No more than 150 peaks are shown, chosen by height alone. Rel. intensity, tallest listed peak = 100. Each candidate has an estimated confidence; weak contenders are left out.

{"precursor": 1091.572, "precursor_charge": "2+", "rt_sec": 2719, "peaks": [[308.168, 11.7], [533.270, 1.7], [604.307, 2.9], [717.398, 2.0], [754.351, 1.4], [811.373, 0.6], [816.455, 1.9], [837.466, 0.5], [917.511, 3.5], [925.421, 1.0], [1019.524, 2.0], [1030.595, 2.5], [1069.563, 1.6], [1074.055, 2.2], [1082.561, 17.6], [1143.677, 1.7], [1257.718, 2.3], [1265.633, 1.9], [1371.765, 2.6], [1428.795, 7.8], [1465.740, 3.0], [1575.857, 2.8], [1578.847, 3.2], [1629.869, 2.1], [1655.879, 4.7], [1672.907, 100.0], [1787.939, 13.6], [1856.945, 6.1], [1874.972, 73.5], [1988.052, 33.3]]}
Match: H(+57.02)LSDPFGNNLLTVIAGTAER, toss-up; alternatively (+57.02)-HLSDPFGNNLLTVIAGTAER, toss-up
Observed mass: 2181.129 Da
Peak identities for the first candidate: 1672.907 [y16] | 1874.972 [y18] | 1988.052 [y19] | 1082.561 [precursor-H2O++] | 1787.939 [y17] | 1428.795 [y14] | 1856.945 [y18-H2O] | 1655.879 [y16-NH3] | 917.511 [y9] | 1578.847 [b14] | 1465.740 [b13] | 604.307 [y6] | 1575.857 [y15] | 1371.765 [y13] | 1030.595 [y10] | 1257.718 [y12] | 717.398 [y7] | 1265.633 [b11] | 816.455 [y8] | 533.270 [y5] | 1143.677 [y11] | 754.351 [b6] | 925.421 [b8] | 811.373 [b7]

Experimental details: The biological source of the sample is Arabidopsis thaliana. The sample: strain: Col-0; time: 2.5 weeks growth; medium: soil, 16 hour photoperiod. Protease used: trypsin. The spectra were recorded on Q Exactive.